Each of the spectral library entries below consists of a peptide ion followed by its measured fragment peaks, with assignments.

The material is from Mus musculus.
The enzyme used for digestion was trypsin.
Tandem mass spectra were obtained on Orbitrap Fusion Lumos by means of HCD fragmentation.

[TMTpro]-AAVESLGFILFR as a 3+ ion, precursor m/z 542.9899
102.055:116 (E immonium)
120.081:230 (F immonium)
149.132:36
149.139:28
149.147:84
149.155:47
149.162:37
173.129:116 (int(SL-CO))
175.119:168 (y_1)
177.102:52 (int(GF-CO))
178.255:27
178.265:41
181.061:56
190.098:27
199.071:73
199.133:28
201.123:46 (int(SL))
205.082:30
205.097:29 (int(GF))
230.170:37
233.165:63 (int(FI-CO))
261.160:43 (int(FI))
266.150:29
273.682:26
298.139:27
305.161:83 (y_2-NH3)
305.215:38 (cleaved tag)
318.181:116 (int(LGF))
322.188:137 (y_2)
338.204:44
348.257:33 (a_1)
372.714:59
376.252:182 (b_1)
381.719:40
415.259:34
418.245:60 (y_3-NH3)
419.295:27 (a_2)
426.769:29
429.257:26
431.265:28 (int(LGFI))
435.272:221 (y_3)
446.286:38
447.289:688 (b_2)
452.283:110
518.362:51 (a_3)
545.358:22
546.358:589 (b_3)
548.356:215 (y_4)
551.352:134
647.404:33 (a_4)
675.401:348 (b_4)
695.425:215 (y_5)
698.418:42
734.441:36 (a_5)
744.422:371 (b_5-H2O)
752.446:999 (y_6)
761.430:24
762.432:349 (b_5)
767.441:110
785.453:49
865.530:105 (y_7)
932.537:88 (b_7)
952.561:171 (y_8)
1081.600:26 (y_9)
Chance of being right: 0.99